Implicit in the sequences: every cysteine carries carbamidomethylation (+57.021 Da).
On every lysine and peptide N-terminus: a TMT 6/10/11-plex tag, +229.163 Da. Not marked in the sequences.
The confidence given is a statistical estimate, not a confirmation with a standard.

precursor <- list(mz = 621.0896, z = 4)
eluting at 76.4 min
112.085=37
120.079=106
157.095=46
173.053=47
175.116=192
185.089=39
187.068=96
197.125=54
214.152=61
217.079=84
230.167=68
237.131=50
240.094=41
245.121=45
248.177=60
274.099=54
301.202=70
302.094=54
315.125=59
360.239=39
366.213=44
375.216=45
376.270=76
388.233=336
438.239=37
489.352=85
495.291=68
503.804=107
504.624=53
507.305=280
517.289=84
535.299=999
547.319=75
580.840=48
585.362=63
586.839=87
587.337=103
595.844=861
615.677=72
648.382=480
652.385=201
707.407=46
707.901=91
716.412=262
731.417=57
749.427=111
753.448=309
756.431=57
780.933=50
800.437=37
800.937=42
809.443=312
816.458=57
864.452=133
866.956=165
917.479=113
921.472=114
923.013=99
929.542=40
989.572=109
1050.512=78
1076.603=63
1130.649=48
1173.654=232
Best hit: ASFITDGEQLPSPRPAPLLSR [very strong, 99%]
Modifications: only the fixed ones; Chemical formula: C108[13C]4H182N29[15N]O33; Calculated mass: 2480.3590 Da; Precursor error: -12.0 ppm; Matched intensity: 88%; Backbone bonds with an ion: 15 of 20; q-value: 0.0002; Organism: Mus musculus
Peak labels: 535.299 b3; 595.844 y11^2; 648.382 b4; 388.233 b2; 809.443 y15^2; 753.448 y7; 507.305 a3; 716.412 y13^2; 1173.654 y11-NH3; 652.385 y12^2; 175.116 y1; 866.956 y16^2; 864.452 b6; 921.472 b7; 917.479 y17^2; 749.427 b5; 989.572 y9-NH3; 503.804 y9^2; 120.079 imm(F); 587.337 y11-H2O^2 M+1; 187.068 int. GE; 707.901 y13-NH3^2; 586.839 y11-H2O^2; 517.289 b3-H2O; 217.079 int. TD; 1050.512 b8; 547.319 y10^2; 301.202 b1; 230.167 intact tag; 495.291 y9-NH3^2; 1076.603 y10-NH3; 585.362 y5; 315.125 int. GEQ; 731.417 b5-H2O; 274.099 int. TDG; 302.094 int. DGE; 780.933 y14^2; 173.053 int. DG; 157.095 int. PS-CO; 707.407 y13-H2O^2; 245.121 y2-NH3; 800.937 y15-NH3^2; 360.239 a2; 185.089 int. PS; 438.239 int. PSPR; 112.085 imm(R-NH3); 800.437 y15-H2O^2

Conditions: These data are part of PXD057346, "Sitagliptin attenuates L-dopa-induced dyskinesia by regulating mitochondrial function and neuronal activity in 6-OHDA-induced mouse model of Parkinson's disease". The material is from Mus musculus. Sample conditions: run type: fraction series; material: striatum; mixed conditions: vehicle + L-dopa and sitagliptin + L-dopa; fraction: fraction 09. Protease for the digest: trypsin. Spectra were recorded on Orbitrap Exploris 240 using HCD fragmentation.